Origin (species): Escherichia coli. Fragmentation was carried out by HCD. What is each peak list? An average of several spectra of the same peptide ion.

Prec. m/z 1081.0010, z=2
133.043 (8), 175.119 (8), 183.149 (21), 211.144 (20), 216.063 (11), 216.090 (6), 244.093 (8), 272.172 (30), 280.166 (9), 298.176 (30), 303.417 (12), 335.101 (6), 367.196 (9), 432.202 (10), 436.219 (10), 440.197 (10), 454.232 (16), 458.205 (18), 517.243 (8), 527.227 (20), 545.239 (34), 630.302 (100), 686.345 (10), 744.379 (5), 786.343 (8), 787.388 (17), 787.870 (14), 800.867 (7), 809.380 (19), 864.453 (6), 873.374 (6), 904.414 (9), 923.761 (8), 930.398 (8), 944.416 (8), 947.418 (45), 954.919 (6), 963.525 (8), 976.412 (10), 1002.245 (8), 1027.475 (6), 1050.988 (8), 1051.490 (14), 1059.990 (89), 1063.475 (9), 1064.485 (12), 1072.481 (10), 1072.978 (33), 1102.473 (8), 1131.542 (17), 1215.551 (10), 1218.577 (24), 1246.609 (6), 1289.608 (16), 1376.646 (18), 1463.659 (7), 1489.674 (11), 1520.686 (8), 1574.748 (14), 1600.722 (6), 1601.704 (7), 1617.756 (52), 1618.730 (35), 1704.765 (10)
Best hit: PLSC(cam)SPGSSASAIC(cam)RPTC(cam)PR - very high, 99%
Intensity explained: 37%
Bonds covered: 13 of 19
Stretches of unproven order: P1-L2, P6-S8, S11-A12, C14-R15, P16-T17
Assignments: 630.302 (y5) | 545.239 (b5) | 272.172 (y2) | 298.176 (b3) | 183.149 (a2) | 211.144 (b2) | 527.227 (b5-H2O) | 458.205 (b4) | 1215.551 (b13) | 432.202 (y3) | 440.197 (b4-H2O) | 1072.481 (precursor-NH3 2+) | 280.166 (b3-H2O) | 517.243 (a5) | 944.416 (b10) | 786.343 (b8) | 175.119 (y1) | 133.043 (imm. C(cam)) | 1102.473 (b12) | 873.374 (b9) | 335.101 (internal-SC(cam)S)